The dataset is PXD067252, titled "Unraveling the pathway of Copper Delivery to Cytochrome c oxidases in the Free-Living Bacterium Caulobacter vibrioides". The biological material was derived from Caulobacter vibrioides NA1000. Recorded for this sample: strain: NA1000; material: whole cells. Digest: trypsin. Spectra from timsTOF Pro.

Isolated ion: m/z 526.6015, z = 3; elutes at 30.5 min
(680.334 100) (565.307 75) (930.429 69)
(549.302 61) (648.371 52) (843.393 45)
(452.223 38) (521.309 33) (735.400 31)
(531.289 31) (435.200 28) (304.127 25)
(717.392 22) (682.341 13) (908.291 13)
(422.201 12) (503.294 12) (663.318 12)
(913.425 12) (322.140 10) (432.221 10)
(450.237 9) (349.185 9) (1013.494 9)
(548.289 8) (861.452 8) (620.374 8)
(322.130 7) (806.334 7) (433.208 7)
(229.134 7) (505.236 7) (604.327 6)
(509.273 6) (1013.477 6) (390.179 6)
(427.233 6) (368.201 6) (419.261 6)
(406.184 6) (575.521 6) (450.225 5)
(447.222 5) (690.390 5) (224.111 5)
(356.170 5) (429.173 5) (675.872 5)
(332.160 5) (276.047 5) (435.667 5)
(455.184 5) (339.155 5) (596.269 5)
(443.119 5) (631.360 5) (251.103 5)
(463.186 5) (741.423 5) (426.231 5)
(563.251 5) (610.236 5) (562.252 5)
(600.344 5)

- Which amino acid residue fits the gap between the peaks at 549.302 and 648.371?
  Here the gap is 99.069, a match for valine (V) with its residue mass of 99.068.

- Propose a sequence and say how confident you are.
  KYGTVVSYDLNYR (confidence 99%)

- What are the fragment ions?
  int(SY) 251.10
int(YGT-H2O) 304.13
int(YGT) 322.14
b3-NH3 332.16
b3 349.19
b7 2+ 368.20
y6 2+ 422.20
b4-H2O 432.22
b4-NH3 433.21
y3-NH3 435.20
b4 450.24
y3 452.22
a5 521.31
b5-H2O 531.29
y4-NH3 548.29
b5 549.30
y4 565.31
a6 620.37
b6 648.37
y5 680.33
b7-H2O 717.39
b7 735.40
y6 843.39
y7 930.43
b9 1013.49

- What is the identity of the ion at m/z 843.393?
  The ion at m/z 843.393 is y6, corresponding to the last 6 residues (YDLNYR), charge 1+.